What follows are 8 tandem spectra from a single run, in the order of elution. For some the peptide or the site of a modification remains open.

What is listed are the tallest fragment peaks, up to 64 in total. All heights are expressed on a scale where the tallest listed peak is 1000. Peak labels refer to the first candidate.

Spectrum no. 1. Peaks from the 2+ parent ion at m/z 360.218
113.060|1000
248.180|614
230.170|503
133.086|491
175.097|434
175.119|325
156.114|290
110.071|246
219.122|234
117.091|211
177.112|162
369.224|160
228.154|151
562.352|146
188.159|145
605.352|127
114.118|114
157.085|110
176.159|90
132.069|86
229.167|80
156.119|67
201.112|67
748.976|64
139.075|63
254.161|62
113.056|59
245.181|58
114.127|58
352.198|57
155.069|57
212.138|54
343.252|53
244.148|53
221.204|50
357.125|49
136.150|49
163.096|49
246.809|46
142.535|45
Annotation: no ion series assigned
Hits: unidentified

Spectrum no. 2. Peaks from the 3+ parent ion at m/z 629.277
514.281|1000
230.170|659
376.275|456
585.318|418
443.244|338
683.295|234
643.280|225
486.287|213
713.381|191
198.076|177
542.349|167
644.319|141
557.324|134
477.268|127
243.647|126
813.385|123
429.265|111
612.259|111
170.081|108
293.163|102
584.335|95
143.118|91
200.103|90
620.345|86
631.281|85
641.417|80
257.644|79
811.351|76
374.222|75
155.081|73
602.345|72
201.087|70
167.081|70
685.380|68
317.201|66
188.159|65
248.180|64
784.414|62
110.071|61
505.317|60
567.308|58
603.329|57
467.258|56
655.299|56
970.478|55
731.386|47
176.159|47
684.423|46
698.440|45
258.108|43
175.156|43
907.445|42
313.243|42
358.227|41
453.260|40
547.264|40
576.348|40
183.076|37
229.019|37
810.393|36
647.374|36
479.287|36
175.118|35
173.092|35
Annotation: y1 +R at 175.118; b2 +[+229.1629]-AG at 358.227; b3 +A at 429.265; b4 +G at 486.287; b5 +A at 557.324; b7 +AG at 685.380; imm H at 110.071; cleaved tag at 230.170
Hits:
  [+229.1629]-AGAGAAGAGERT[+79.9663]GAHS[+79.9663]R - possible

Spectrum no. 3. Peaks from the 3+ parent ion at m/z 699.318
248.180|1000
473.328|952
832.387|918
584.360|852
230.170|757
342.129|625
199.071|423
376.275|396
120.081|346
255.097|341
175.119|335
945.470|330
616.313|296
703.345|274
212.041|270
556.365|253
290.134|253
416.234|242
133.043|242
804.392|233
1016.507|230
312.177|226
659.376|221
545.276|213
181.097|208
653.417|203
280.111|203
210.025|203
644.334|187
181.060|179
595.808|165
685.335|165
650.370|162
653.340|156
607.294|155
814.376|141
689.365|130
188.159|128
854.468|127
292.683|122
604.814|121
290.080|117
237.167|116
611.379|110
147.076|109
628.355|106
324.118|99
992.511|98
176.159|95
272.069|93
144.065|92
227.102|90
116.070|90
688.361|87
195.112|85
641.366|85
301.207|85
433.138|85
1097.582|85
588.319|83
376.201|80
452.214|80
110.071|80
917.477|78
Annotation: no ion series assigned
Hits: no peptide assigned

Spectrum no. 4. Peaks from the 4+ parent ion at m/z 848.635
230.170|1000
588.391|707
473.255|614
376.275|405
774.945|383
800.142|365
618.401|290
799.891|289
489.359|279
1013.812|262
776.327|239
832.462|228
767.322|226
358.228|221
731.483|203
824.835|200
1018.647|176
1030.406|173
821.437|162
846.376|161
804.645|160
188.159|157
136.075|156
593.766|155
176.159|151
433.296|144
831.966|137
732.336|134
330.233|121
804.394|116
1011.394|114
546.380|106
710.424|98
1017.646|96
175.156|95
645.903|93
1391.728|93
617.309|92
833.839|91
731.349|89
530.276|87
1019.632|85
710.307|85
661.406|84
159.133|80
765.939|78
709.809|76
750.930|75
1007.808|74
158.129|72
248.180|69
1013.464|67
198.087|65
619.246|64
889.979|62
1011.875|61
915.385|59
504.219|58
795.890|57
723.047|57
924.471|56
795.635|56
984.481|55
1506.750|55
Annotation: no ion series assigned
Hits: unassigned

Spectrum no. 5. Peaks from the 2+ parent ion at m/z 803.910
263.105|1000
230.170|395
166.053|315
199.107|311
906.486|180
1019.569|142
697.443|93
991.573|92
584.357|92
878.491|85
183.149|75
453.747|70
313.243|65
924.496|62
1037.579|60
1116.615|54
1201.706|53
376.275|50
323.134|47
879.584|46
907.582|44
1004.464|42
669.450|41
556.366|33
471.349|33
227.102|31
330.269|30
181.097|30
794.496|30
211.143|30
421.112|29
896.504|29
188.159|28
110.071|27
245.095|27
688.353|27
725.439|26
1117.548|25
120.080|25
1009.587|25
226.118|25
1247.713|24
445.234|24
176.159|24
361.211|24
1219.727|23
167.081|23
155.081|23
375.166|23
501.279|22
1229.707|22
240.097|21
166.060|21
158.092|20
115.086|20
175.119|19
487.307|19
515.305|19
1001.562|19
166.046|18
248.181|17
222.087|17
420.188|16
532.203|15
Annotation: no ion series assigned
Hits: no reliable match

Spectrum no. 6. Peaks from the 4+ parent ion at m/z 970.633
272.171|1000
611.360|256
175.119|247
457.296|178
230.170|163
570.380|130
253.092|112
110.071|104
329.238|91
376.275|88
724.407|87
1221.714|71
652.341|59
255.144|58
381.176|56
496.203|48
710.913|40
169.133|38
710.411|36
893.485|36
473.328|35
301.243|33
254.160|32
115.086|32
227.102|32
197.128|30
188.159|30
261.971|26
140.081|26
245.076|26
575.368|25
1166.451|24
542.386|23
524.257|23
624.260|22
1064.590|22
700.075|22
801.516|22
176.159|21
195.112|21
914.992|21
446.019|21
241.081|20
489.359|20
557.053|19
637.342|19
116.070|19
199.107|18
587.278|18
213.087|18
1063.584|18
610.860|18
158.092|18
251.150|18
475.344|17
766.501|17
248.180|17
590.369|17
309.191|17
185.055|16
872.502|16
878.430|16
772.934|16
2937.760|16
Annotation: no ion series assigned
Hits: no peptide assigned

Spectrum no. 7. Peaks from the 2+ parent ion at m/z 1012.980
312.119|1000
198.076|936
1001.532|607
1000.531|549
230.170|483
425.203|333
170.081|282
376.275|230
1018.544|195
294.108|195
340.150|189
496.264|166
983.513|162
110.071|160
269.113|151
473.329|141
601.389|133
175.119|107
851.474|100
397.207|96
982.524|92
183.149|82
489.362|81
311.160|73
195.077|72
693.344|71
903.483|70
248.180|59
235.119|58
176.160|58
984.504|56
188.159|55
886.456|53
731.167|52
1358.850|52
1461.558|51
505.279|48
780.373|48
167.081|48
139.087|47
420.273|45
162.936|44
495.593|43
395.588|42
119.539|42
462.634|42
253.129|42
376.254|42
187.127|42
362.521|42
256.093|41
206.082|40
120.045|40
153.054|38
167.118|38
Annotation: y1 +K[+229.1629] at 376.275; y2 +P at 473.329; y3 +Q at 601.389; b6 at 1000.531; b6-H2O at 982.524; b6-NH3 at 983.513; cleaved tag at 230.170; b6 13C at 1001.532
Hits:
  [+229.1629]-RPLPC[+57.0215]M[+15.9949]T[+79.9663]Y[+79.9663]QPK[+229.1629] - possible

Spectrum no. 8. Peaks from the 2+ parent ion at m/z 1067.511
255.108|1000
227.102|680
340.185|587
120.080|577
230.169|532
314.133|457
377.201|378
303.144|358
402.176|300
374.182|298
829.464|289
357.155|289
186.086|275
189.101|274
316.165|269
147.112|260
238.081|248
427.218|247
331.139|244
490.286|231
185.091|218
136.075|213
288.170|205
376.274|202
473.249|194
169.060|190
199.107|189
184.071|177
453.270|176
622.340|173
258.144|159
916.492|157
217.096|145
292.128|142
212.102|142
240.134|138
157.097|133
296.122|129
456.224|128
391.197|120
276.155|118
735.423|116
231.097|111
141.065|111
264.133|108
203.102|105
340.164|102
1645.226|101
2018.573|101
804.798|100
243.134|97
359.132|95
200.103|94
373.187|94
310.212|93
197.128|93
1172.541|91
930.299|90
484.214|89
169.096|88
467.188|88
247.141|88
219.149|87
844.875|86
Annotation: no ion series assigned
Hits: no reliable match

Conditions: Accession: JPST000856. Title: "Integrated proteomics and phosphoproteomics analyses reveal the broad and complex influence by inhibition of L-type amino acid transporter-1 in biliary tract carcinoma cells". Sample species: Homo sapiens. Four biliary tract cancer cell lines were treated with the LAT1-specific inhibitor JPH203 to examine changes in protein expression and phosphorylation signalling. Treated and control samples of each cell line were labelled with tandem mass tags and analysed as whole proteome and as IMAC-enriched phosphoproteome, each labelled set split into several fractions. Recorded for this sample: strain: KKU-100; material: biliary tract cancer cells; extract: IMAC phosphopeptide enrichment. Peptides were generated by digestion with trypsin. The instrument was Q Exactive.